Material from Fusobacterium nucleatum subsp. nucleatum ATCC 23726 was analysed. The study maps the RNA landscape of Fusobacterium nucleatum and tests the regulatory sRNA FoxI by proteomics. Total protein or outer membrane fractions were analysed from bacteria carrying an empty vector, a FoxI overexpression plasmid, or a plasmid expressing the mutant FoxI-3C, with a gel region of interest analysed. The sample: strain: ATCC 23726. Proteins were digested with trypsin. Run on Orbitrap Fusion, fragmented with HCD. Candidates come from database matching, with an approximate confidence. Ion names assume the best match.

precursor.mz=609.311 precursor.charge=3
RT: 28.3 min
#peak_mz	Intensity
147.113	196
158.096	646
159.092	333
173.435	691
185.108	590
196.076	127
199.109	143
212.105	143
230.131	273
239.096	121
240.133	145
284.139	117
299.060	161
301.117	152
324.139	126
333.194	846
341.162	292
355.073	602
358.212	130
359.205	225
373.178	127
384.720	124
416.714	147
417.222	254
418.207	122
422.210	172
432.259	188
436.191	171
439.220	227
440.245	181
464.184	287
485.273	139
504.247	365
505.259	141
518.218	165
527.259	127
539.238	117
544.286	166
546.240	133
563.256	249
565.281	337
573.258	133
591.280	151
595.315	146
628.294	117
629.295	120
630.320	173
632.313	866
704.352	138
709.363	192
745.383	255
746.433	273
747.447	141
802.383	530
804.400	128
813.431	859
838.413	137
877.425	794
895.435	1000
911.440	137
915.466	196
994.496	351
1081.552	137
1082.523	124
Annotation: y1 +K (147.113), y2 +W (333.194), y3 +V (432.259), y4 +Y (595.315), y5 +N (709.363), y6 +E (838.413), y7 +G (895.435), y8 +V (994.496), y9 +S (1081.552), b5 (485.273), b6 +M[Oxidation] (632.313), b7 +L (745.383), b8^2+ +S (416.714), y7-H2O (877.425), y7-H2O^2+ (439.220), int GEN (301.117), int IKDM[Oxidation] (504.247), immonium W (159.092)
What it could be: {"GAIKDM[Oxidation]LSVGENYVWK": "high, 99%"}
Modified residues: oxidation on M6
Calculated mass: 1824.9080 Da
Cleavages seen: 11 of 15
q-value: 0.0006
Protein match: Heavy metal translocating P-type ATPase (HMPREF0397_1123, D5RD38)
Residues: 219-234
Organism: Fusobacterium nucleatum
Order not shown by the fragments: G1-D5